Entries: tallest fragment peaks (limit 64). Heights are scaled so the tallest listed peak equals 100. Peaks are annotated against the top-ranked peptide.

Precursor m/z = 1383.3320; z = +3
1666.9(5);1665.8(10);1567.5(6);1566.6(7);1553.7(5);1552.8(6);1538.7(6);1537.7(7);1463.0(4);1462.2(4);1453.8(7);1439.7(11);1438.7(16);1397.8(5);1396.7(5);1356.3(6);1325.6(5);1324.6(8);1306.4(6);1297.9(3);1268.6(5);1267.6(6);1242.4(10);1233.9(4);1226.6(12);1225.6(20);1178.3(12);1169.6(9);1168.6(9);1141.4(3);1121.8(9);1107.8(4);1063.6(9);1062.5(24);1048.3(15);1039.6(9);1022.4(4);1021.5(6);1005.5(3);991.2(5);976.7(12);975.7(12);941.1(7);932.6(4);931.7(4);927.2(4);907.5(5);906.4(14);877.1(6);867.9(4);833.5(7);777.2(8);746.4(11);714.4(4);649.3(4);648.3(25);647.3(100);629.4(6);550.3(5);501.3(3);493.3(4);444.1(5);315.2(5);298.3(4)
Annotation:
493.3 → y4
550.3 → y5
647.3 → y6
746.4 → y7
906.4 → y8
1005.5 → y9
1062.5 → y10
1225.6 → y11
1324.6 → y12
1438.7 → y13
1537.7 → y14
1665.8 → y15
501.3 → b4
714.4 → b6
1168.6 → b10
1267.6 → b11
1396.7 → b12
1552.8 → b14
777.2 → b14^2
877.1 → b16^2
941.1 → b17^2
1048.3 → b19^2
1121.8 → b20^2
1178.3 → b21^2
1306.4 → b23^2
1462.2 → b26^2
629.4 → y6-18
1021.5 → b9-18
1039.6 → b9 or b19-17^2
1169.6 → b21-17^2 or b21-18^2
1242.4 → y22^2 or b22^2
648.3 → y6 isotope
907.5 → y8 isotope
1063.6 → y10 isotope
1226.6 → y11 isotope
1268.6 → b11 isotope
1325.6 → y12 isotope
1397.8 → b12 isotope
1439.7 → y13 isotope
1538.7 → y14 isotope
1553.7 → b14 isotope
1666.9 → y15 isotope
Possible identities: {"WKGENVSTHEVEGVLSQVDFLQQVNVYGVC[Carbamidomethyl]VPGC[Carbamidomethyl]EGK": "very strong"}
PTMs: carbamidomethylation on C30 and carbamidomethylation on C34 | Error: -0.9 ppm | Matched intensity: 79% | Bonds covered: 23 of 36 | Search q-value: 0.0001 | Protein: Long-chain fatty acid transport protein 5 (SLC27A5, Q9Y2P5) | Protein positions: 557-593 | Species: Homo sapiens | Order taken from the database: W1-E4, N5-V6, S7-E10, G13-V14, L15-S16, V18-D19, C34-K37

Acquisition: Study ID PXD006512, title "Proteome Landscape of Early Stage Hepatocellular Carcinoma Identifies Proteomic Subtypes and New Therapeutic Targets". This sample is of Homo sapiens origin. Digested with trypsin. Instrument: Orbitrap Fusion; fragmentation: HCD. Fragment masses are of low resolution, good to about 0.5 m/z.